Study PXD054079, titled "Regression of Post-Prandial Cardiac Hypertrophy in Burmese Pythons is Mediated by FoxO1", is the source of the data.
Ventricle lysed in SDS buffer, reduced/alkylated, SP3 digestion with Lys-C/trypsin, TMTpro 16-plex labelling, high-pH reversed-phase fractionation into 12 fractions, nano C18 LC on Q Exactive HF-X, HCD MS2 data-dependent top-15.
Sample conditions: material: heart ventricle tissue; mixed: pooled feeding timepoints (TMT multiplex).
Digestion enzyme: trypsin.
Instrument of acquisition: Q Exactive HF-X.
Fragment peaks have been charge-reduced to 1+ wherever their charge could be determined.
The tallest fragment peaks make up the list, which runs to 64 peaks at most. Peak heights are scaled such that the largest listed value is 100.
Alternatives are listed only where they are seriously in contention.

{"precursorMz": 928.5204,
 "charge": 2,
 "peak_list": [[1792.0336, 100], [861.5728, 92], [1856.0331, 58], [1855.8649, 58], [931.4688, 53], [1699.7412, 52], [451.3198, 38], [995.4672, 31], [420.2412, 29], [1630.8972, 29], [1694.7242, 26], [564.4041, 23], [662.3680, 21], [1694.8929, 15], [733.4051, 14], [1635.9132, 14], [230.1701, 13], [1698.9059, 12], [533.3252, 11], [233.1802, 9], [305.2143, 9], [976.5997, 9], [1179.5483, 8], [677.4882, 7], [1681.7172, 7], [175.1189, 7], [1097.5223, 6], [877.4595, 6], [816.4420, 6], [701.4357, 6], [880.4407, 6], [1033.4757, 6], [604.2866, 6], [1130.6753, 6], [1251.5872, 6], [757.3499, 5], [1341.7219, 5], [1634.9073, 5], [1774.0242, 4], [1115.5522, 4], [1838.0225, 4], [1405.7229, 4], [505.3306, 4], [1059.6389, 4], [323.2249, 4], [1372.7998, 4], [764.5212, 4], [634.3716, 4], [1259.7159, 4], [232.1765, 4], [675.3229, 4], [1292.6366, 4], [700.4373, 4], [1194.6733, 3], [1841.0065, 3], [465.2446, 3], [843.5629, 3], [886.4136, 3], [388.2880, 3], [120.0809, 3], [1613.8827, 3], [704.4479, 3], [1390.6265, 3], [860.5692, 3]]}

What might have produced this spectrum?
[TMTpro]-DIEAM[Oxidation]DPSILK[TMTpro]
Certainty: 99%

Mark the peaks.
451.3198 (y1), 564.4041 (y2), 677.4882 (y3), 764.5212 (y4), 861.5728 (y5), 976.5997 (y6), 1194.6733 (y8), 420.2412 (b1), 533.3252 (b2), 662.3680 (b3), 733.4051 (b4), 880.4407 (b5), 995.4672 (b6), 1179.5483 (b8), 1292.6366 (b9), 1405.7229 (b10), 843.5629 (y5-H2O), 1059.6389 (y7-CH4SO), 1130.6753 (y8-CH4SO), 1259.7159 (y9-CH4SO), 1372.7998 (y10-CH4SO), 816.4420 (b5-CH4SO), 931.4688 (b6-CH4SO), 1115.5522 (b8-CH4SO), 1341.7219 (b10-CH4SO), 505.3306 (a2), 634.3716 (a3), 1856.0331 (precursor), 305.2143 (whole tag)

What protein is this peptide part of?
Vesicle-fusing ATPase (NSF, A0A9F2NPE0), residues 151 to 161.

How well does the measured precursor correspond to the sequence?
The error is +0.2 ppm relative to the theoretical m/z of 928.5202.

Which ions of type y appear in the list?
y1, y2, y3, y4, y5, y6 and y8.

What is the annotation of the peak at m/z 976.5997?
The identity of the m/z 976.5997 peak is y6: the last 6 residues (DPSILK), charge 1+.